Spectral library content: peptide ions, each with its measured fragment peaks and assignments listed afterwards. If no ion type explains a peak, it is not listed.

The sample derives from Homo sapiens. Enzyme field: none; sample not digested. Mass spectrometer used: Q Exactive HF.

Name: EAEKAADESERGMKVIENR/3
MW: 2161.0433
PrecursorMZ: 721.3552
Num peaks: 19
173.092 70 a2
183.077 57 b2-H2O
289.162 178 y2
291.649 44 b6-H2O^2+
511.243 89 b5-H2O
529.257 82 b5
582.284 56 b6-H2O
630.345 68 y5
659.845 95 y11^2+
678.335 198 y18^3+
715.348 999 prec-H2O^3+
724.371 342 y12^2+
781.875 113 y13^2+
782.379 174 y13^2+ 13C
817.392 438 y14^2+
852.917 654 y15^2+
916.956 263 y16^2+
937.449 92 b17^2+
981.484 113 y17^2+
Confidence: very strong

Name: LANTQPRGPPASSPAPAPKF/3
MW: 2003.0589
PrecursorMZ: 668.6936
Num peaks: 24
157.133 660 a2
185.129 473 b2
294.181 123 y2
299.171 128 b3
337.185 127 internal-PAPA
364.209 128 y7^2+
391.234 999 y3
559.324 705 y5
630.330 204 b13-H2O^2+
662.695 190 prec-H2O^3+
727.419 461 y7
738.905 867 y15^2+
764.396 142 b7-NH3
794.403 192 y16-NH3^2+
802.924 194 y16^2+
853.447 479 y17^2+
901.462 365 y9
901.949 206 y18-NH3^2+
910.494 756 y18^2+
910.975 834 b19-H2O^2+
937.463 161 y19-NH3^2+
945.987 444 y19^2+
1069.554 127 y11
1086.567 318 b11-NH3
Confidence: very strong